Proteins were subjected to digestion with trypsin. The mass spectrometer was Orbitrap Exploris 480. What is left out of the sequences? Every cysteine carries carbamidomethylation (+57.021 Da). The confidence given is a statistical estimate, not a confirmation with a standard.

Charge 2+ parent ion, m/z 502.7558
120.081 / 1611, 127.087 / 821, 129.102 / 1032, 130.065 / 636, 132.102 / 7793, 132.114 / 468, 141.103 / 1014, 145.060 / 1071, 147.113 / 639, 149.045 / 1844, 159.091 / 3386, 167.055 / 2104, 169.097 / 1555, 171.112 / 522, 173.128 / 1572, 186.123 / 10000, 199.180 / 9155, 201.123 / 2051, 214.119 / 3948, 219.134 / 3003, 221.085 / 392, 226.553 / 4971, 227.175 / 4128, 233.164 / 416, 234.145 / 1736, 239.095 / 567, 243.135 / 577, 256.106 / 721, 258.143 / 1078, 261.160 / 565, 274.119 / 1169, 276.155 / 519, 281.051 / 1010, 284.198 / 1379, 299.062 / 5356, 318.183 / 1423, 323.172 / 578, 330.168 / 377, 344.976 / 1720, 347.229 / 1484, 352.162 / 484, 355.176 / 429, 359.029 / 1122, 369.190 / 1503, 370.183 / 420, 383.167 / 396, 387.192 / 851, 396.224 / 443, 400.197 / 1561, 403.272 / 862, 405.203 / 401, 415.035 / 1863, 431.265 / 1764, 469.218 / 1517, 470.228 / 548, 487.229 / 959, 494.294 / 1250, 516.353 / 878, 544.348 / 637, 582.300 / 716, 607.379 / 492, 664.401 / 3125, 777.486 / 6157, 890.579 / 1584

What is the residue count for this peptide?
9 residues long.

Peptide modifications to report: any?
None to report.

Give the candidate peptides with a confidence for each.
NVWSIEGSL
Probability correct: 0.99

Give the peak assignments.
186.123 → a_2
132.102 → y_1
214.119 → b_2
159.091 → immonium W
219.134 → y_2
201.123 → y_2-H2O
400.197 → b_3
469.218 → b_4-H2O
258.143 → y_3-H2O
487.229 → b_4
582.300 → b_5-H2O
276.155 → y_3
383.167 → b_3-NH3
330.168 → int(SIE)

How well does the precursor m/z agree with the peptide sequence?
The m/z calculates to 502.7560, so the error is -0.4 ppm.